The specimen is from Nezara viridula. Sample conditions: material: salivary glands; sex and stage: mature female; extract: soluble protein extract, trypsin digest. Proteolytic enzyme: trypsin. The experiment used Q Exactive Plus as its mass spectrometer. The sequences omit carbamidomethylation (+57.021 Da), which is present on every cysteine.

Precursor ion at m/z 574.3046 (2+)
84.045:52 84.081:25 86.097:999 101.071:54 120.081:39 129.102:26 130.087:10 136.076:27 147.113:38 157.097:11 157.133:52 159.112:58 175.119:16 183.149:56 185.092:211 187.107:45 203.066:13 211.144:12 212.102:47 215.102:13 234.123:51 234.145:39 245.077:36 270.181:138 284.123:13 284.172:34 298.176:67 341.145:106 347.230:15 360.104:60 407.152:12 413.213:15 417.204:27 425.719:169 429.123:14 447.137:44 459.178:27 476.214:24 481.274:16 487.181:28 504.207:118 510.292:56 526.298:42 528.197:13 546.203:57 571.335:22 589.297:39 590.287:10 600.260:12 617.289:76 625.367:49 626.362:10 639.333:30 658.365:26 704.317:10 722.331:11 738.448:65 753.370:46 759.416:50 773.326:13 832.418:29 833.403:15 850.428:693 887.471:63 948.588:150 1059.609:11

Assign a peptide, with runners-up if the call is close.
1) [Acetyl]-AAIPNEYLSK, probability 0.99

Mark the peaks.
147.113 = y1 +K | 234.145 = y2 +S | 347.230 = y3 +L | 510.292 = y4 +Y | 639.333 = y5 +E | 753.370 = y6 +N | 850.428 = y7 +P | 425.719 = y7 2+ | 185.092 = b2 +[Acetyl]-AA | 298.176 = b3 +I | 129.102 = y1-H2O | 130.087 = y1-NH3 | 832.418 = y7-H2O | 833.403 = y7-NH3 | 417.204 = y7-NH3 2+ | 157.097 = a2 | 270.181 = a3 | 183.149 = int. IP-CO | 211.144 = int. IP | 212.102 = int. PN | 341.145 = int. PNE | 407.152 = int. NEY | 504.207 = int. PNEY | 617.289 = int. PNEYL | 84.045 = immonium E-H2O | 84.081 = immonium K-NH3 | 86.097 = immonium L/I | 136.076 = immonium Y

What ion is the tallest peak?
The signal at m/z 86.097 corresponds to immonium L/I, namely the immonium ion of leucine or isoleucine.

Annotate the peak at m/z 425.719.
m/z 425.719 is assigned as y7 2+, that is, the last 7 residues (PNEYLSK), charge 2+.

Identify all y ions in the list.
y1, y2, y3, y4, y5, y6 and y7.